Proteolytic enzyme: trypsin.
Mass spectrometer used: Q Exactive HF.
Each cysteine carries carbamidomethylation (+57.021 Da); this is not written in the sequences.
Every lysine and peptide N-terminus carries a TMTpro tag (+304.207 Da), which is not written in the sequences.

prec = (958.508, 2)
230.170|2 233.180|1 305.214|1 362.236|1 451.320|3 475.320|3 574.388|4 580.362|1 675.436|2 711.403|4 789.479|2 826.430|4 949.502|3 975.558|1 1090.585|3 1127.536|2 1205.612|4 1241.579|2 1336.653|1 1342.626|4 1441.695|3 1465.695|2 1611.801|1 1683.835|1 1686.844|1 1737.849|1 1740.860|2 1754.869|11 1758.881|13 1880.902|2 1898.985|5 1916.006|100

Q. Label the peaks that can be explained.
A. 305.21 -> tag ion; 362.24 -> b1; 451.32 -> y1; 475.32 -> b2; 574.39 -> b3; 580.36 -> y2; 675.44 -> b4; 711.40 -> y3; 789.48 -> b5; 826.43 -> y4; 949.50 -> parent-H2O++; 975.56 -> b6; 1090.59 -> b7; 1127.54 -> y6; 1205.61 -> b8; 1241.58 -> y7; 1336.65 -> b9; 1342.63 -> y8; 1441.70 -> y9; 1465.70 -> b10; 1916.01 -> parent

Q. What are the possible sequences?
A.
* GIVTNWDDMEK (prob. 99%)

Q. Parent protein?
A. Actin, cytoplasmic 2 (Actg1, P63259), residues 74 to 84; the same sequence is also encoded elsewhere (other genes: 4).